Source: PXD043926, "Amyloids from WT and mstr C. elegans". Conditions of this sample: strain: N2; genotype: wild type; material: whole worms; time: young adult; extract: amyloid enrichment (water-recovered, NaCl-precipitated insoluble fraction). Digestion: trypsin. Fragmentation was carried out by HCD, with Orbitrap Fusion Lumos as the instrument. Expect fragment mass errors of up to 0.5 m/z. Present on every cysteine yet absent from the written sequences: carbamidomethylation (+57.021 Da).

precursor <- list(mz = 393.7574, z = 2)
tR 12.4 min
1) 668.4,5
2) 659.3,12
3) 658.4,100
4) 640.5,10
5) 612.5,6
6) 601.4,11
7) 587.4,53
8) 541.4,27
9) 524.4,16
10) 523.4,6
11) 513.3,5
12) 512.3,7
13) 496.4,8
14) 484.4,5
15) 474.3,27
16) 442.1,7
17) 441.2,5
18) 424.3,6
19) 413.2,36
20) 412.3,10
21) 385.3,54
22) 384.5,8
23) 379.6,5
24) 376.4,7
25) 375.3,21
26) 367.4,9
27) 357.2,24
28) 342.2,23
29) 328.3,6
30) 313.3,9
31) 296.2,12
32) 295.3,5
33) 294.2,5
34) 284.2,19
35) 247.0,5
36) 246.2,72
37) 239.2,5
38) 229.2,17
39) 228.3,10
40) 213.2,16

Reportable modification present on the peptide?
Nope.

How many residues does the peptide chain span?
Number of residues: 7.

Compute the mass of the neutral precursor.
Multiplying (m/z − 1.00728) by 2 gives a neutral mass of 785.500 Da.

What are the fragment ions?
m/z 246.2: y2
m/z 375.3: y3
m/z 474.3: y4
m/z 587.4: y5
m/z 294.2: y5(2+)
m/z 658.4: y6
m/z 313.3: b3
m/z 412.3: b4
m/z 541.4: b5
m/z 640.5: b6
m/z 228.3: y2-18
m/z 229.2: y2-17
m/z 357.2: y3-18
m/z 295.3: b3-18
m/z 296.2: b3-17
m/z 523.4: b5-18
m/z 524.4: b5-17
m/z 612.5: a6
m/z 376.4: y3 isotope
m/z 659.3: y6 isotope

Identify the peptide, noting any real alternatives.
KALVEVK, 0.99

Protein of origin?
Large ribosomal subunit protein eL27 (rpl-27, P91914), residues 109 to 115.